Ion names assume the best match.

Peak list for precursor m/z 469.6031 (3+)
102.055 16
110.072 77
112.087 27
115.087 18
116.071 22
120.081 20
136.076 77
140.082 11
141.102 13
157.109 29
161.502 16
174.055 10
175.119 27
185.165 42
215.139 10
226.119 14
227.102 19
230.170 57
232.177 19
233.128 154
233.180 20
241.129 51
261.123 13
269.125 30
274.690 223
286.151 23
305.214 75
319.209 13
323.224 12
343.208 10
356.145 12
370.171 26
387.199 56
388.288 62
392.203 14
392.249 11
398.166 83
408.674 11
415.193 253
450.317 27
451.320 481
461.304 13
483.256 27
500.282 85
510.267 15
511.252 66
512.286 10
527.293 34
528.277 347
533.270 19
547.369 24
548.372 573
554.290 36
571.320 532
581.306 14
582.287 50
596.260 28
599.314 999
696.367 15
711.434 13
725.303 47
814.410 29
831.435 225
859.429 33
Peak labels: 451.320 y1 +K[TMTpro], 548.372 y2 +P, 274.690 y2++, 711.434 y3 +Y, 286.151 b2 +RE, 415.193 b3 +E, 528.277 b4 +L, 599.314 b5 +A, 696.367 b6 +P, 859.429 b7 +Y, 269.125 b2-NH3, 398.166 b3-NH3, 510.267 b4-H2O, 511.252 b4-NH3, 581.306 b5-H2O, 582.287 b5-NH3, 387.199 a3, 500.282 a4, 571.320 a5, 831.435 a7, 233.128 internal-PY-CO, 261.123 internal-PY, 102.055 imm E, 112.087 imm R-NH3, 136.076 imm Y, 305.214 tag ion
Peptide call: REELAPYPK[TMTpro] (confident)
Chemical formula: C58[13C]7H104N14[15N]2O18; Bonds covered: 7 of 8; Protein match: Polyglutamine-binding protein 1 (PQBP1, O60828); Organism: Homo sapiens

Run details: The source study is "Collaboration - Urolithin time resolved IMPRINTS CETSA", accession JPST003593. The sample was sourced from Homo sapiens. Sample details: strain: HEK293; material: cells; fraction: 2. enzyme=trypsin. Fragmentation was carried out by HCD, with Q Exactive as the instrument.